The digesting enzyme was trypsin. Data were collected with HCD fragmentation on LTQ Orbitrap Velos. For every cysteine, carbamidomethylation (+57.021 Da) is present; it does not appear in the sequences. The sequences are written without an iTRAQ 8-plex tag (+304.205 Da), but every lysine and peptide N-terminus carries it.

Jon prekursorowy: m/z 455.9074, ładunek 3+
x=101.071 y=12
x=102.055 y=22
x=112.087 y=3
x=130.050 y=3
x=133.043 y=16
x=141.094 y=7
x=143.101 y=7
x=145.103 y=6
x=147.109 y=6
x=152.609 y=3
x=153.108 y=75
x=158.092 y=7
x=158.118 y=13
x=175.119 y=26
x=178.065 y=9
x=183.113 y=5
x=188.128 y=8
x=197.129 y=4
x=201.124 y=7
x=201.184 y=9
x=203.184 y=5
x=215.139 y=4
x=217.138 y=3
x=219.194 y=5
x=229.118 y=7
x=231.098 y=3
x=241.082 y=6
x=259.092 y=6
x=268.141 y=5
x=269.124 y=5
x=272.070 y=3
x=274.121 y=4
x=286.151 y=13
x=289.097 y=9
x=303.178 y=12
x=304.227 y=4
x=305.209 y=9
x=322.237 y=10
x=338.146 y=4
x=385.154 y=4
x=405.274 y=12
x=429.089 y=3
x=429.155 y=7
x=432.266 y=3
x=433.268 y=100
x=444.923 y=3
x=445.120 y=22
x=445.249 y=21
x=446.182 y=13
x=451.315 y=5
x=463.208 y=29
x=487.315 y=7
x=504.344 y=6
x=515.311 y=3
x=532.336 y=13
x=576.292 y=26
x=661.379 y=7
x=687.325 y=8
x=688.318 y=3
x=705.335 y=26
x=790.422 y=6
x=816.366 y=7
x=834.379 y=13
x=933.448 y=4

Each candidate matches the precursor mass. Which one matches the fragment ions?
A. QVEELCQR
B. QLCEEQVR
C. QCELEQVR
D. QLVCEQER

Candidate A, QVEELCQR. Matched ions (b and y): 11 for A, 3 for B, 3 for C and 3 for D.

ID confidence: confident, 99%
Ion assignments:
m/z 175.119: y1
m/z 303.178: y2
m/z 463.208: y3
m/z 576.292: y4
m/z 705.335: y5
m/z 834.379: y6
m/z 933.448: y7
m/z 433.268: b1
m/z 532.336: b2
m/z 661.379: b3
m/z 790.422: b4
m/z 158.092: y1-NH3
m/z 286.151: y2-NH3
m/z 446.182: y3-NH3
m/z 687.325: y5-H2O
m/z 816.366: y6-H2O
m/z 515.311: b2-NH3
m/z 405.274: a1
m/z 504.344: a2
m/z 201.124: internal VE-CO
m/z 229.118: internal VE
m/z 231.098: internal EE-CO
m/z 241.082: internal EE-H2O
m/z 259.092: internal EE
m/z 274.121: internal LC
m/z 289.097: internal CQ
m/z 101.071: immonium Q
m/z 102.055: immonium E
m/z 112.087: immonium R-NH3
m/z 133.043: immonium C(cam)
m/z 305.209: intact tag
m/z 688.318: y5-H2O isotope